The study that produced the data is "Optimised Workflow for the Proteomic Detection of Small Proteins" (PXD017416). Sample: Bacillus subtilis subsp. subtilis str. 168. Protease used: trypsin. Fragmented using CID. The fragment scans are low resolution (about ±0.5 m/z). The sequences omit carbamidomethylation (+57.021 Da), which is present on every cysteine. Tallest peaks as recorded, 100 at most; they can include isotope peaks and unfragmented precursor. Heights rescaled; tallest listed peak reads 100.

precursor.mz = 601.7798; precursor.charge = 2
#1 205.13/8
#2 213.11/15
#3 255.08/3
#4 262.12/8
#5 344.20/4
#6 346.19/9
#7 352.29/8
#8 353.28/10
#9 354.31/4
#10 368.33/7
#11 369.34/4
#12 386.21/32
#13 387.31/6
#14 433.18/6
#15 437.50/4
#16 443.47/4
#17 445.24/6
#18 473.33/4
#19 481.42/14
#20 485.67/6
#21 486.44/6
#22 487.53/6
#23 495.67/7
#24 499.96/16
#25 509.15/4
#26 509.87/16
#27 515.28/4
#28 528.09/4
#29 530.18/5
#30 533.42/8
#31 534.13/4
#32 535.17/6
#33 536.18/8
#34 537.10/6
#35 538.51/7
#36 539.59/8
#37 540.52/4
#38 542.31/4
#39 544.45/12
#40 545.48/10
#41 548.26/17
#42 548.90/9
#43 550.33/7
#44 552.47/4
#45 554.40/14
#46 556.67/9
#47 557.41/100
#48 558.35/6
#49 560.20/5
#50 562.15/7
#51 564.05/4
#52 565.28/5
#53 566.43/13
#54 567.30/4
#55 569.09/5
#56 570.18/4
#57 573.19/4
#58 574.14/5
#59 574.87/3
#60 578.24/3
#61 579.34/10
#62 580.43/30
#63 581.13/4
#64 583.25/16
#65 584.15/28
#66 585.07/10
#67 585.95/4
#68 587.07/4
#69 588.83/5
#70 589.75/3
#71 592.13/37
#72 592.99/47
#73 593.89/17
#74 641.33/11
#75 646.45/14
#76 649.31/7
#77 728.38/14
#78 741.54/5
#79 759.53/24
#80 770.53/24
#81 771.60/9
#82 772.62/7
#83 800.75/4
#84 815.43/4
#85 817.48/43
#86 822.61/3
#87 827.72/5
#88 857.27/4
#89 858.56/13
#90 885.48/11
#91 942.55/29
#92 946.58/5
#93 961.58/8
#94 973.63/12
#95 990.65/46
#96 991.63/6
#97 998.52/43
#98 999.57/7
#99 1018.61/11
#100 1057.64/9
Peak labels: 205.13 = y2 +DA, 649.31 = y6, 817.48 = y8 +PA, 946.58 = y9 +E, 386.21 = b3 +KQE, 554.40 = b5 +PA, 641.33 = b6 +S, 770.53 = b7 +E, 885.48 = b8 +D, 998.52 = b9 +L, 499.96 = b9^2, 557.41 = b10^2 +D, 368.33 = b3-H2O, 592.99 = precursor-H2O^2, 387.31 = b3 isotope, 771.60 = b7 isotope, 999.57 = b9 isotope
Leading candidate: KQEPASEDLDA
Probability: 99%
Other candidates: nothing close
Modified residues: none
Matched intensity: 35%
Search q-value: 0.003
Peptide ends: one end was not made by the enzyme
Residues whose order the peaks leave open: K1-Q2, P4-A5